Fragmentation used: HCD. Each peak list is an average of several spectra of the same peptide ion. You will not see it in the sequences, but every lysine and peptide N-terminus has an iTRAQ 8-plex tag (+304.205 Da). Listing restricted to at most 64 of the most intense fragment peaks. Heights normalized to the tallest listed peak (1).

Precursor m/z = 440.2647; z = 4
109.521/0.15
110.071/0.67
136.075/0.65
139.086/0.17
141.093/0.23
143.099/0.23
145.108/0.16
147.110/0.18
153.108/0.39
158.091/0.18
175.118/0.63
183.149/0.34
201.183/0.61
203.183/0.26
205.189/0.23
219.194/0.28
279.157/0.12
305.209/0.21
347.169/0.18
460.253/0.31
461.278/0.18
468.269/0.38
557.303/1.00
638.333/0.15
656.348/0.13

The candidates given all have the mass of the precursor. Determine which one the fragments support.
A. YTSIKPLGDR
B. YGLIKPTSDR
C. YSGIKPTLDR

A. Matched b and y ions stand at 7 for A, 2 for B and 2 for C.

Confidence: 99%
Interpreted peaks: 557.303 is y5, 136.075 is Y immonium, 175.118 is y1, 468.269 is b1, 460.253 is y4, 305.209 is whole tag, 158.091 is y1-NH3, 347.169 is y3, 638.333 is b3-H2O, 656.348 is b3, 279.157 is y5^2